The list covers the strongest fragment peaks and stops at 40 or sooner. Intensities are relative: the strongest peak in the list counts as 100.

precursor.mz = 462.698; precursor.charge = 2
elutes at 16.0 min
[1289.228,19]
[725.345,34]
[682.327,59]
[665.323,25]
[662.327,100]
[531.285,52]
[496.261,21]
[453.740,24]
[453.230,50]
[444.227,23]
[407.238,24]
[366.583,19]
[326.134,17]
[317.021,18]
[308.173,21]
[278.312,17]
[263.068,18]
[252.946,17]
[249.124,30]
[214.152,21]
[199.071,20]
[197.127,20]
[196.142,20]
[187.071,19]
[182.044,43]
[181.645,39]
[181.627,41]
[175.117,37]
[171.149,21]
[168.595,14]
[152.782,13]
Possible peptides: {"DM[+15.9949]MNLER": 0.95}
Calculated mass: 923.3841 Da | Explained intensity: 25% | Bond coverage: 3 of 6 | Taxon: Saccharomyces cerevisiae | Observed mass: 923.381 Da | Order taken from the database: D1-M2, N4-E6
Annotated peaks:
ion	m/z
y5	662.327
y4	531.285
y1	175.117
b2-CH4SO	199.071
b2	263.068

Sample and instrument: The sample was obtained from Saccharomyces cerevisiae. Sample conditions: strain: BY4741; material: isolated vacuoles; genotype: vps35 deletion; time: stationary phase. Protease: trypsin. Peptides were fragmented with HCD and the spectra were recorded on Orbitrap Eclipse.